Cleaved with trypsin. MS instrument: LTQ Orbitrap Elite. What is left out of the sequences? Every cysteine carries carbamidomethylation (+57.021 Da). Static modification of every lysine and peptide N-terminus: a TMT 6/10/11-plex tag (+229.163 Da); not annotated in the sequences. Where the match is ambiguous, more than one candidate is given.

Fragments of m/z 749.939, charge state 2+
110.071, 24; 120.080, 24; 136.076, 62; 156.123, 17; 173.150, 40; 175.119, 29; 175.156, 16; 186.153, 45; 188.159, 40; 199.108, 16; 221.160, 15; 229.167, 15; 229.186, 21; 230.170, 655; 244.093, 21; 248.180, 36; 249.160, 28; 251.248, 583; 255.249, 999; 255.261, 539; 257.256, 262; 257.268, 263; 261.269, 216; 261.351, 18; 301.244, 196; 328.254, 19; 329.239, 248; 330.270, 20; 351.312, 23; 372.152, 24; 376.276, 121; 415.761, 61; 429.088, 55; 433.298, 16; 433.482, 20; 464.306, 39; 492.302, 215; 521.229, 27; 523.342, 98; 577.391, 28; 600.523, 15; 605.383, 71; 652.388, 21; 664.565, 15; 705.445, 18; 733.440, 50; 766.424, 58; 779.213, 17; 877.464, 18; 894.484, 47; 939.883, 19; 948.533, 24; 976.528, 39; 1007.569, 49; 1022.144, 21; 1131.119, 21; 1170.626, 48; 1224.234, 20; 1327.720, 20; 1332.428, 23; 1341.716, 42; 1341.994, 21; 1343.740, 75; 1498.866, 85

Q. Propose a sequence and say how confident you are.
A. VYLQNEFK (almost certain)

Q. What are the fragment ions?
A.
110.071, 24 unknown; 120.080, 24 imm F; 136.076, 62 imm Y; 156.123, 17 unknown; 173.150, 40 unknown; 175.119, 29 unknown; 175.156, 16 unknown; 186.153, 45 unknown; 188.159, 40 unknown; 199.108, 16 unknown; 221.160, 15 unknown; 229.167, 15 unknown; 229.186, 21 unknown; 230.170, 655 cleaved tag; 244.093, 21 unknown; 248.180, 36 unknown; 249.160, 28 unknown; 251.248, 583 unknown; 255.249, 999 unknown; 255.261, 539 unknown; 257.256, 262 unknown; 257.268, 263 unknown; 261.269, 216 unknown; 261.351, 18 unknown; 301.244, 196 a1; 328.254, 19 unknown; 329.239, 248 b1; 330.270, 20 unknown; 351.312, 23 unknown; 372.152, 24 int(QNE); 376.276, 121 y1; 415.761, 61 unknown; 429.088, 55 unknown; 433.298, 16 unknown; 433.482, 20 unknown; 464.306, 39 a2; 492.302, 215 b2; 521.229, 27 unknown; 523.342, 98 y2; 577.391, 28 a3; 600.523, 15 unknown; 605.383, 71 b3; 652.388, 21 y3; 664.565, 15 unknown; 705.445, 18 a4; 733.440, 50 b4; 766.424, 58 y4; 779.213, 17 unknown; 877.464, 18 y5-NH3; 894.484, 47 y5; 939.883, 19 unknown; 948.533, 24 a6; 976.528, 39 b6; 1007.569, 49 y6; 1022.144, 21 unknown; 1131.119, 21 unknown; 1170.626, 48 y7; 1224.234, 20 unknown; 1327.720, 20 unknown; 1332.428, 23 unknown; 1341.716, 42 unknown; 1341.994, 21 unknown; 1343.740, 75 unknown; 1498.866, 85 parent

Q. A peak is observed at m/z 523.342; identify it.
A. The peak at m/z 523.342 belongs to y2, i.e. the last 2 residues (FK), charge 1+.